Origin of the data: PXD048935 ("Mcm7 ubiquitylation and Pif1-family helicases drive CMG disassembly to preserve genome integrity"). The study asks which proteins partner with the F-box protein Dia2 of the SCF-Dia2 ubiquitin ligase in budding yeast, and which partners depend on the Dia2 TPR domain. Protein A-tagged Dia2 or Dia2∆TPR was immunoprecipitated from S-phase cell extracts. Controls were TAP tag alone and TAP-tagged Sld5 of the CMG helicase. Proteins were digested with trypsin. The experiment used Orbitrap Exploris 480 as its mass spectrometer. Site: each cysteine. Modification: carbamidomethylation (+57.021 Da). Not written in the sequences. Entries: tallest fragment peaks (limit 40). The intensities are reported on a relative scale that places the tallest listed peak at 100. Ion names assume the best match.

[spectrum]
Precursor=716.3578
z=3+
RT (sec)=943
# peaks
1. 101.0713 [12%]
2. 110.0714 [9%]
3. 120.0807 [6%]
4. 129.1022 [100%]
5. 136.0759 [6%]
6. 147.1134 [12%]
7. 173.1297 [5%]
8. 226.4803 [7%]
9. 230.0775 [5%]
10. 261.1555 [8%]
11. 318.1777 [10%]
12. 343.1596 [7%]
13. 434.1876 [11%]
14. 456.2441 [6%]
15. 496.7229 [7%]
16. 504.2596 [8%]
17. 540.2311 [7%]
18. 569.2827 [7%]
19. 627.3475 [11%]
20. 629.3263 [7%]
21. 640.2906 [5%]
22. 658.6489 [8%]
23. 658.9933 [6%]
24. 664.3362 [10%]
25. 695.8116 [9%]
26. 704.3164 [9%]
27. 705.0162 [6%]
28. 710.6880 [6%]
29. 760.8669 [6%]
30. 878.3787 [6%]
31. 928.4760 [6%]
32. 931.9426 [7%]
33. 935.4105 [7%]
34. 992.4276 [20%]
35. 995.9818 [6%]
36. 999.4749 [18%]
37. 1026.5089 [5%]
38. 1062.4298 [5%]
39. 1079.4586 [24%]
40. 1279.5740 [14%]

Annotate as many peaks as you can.
m/z 147.1134: y1
m/z 261.1555: y2
m/z 318.1777: y3
m/z 569.2827: y5
m/z 878.3787: y8
m/z 935.4105: y9
m/z 992.4276: y10
m/z 496.7229: y10++
m/z 1079.4586: y11
m/z 540.2311: y11++
m/z 1279.5740: y13
m/z 640.2906: y13++
m/z 704.3164: y14++
m/z 760.8669: y15++
m/z 931.9426: y18++
m/z 995.9818: y19++
m/z 627.3475: b6
m/z 1062.4298: y11-NH3
m/z 695.8116: y14-NH3++
m/z 129.1022: a2
m/z 710.6880: prec-NH3+++
m/z 230.0775: int ND
m/z 343.1596: int NDI
m/z 456.2441: int NDIL
m/z 101.0713: imm(Q)
m/z 110.0714: imm(H)

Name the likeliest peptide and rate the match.
GVKNDILQSLSGGGHDNHGNK
Estimated probability: 0.99

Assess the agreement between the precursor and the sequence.
Error in ppm: 0.0 (calculated m/z 716.3578).

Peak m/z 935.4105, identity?
For m/z 935.4105, the assignment is y9: the last 9 residues (GGHDNHGNK), charge 1+.